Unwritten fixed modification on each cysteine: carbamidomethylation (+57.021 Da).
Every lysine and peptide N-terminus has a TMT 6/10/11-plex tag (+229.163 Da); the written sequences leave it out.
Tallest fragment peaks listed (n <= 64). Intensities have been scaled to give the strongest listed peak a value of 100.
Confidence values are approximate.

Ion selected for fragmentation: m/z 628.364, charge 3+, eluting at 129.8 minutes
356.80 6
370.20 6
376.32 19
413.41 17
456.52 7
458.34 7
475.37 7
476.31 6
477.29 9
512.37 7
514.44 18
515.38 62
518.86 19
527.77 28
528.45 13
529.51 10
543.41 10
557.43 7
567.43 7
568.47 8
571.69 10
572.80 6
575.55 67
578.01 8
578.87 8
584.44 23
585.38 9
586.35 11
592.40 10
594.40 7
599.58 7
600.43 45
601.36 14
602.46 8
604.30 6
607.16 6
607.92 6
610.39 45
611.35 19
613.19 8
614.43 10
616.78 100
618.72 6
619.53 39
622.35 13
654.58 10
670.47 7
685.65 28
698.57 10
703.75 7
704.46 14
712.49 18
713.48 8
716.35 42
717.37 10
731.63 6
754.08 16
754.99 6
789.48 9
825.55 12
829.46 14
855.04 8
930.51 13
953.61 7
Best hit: LLQQLQTLDSPELR
Conf.: almost certain, 99%
Chemical formula: C80[13C]4H144N21[15N]O26
Intensity explained: 36%
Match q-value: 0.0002
Measured neutral mass: 1882.070 Da
Interpreted peaks: y4 514.44, b7-H2O^2 518.86, b7^2 527.77, b3-NH3 567.43, b8-H2O^2 575.55, b3 or b8^2 584.44, y10^2 586.35, y5 601.36, p-H2O^3 622.35, b10^2 685.65, b4 712.49, b4 13C 713.48, y6 716.35, y6 13C 717.37, b12-H2O^2 789.48, b5 825.55, y7 829.46, b13^2 855.04, y8 930.51, b6 953.61

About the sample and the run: The material is from Homo sapiens. Proteolysis was carried out with trypsin. The fragmentation method was CID, and the measurements were made on Orbitrap Fusion Lumos. Fragment tolerance: 0.5 m/z.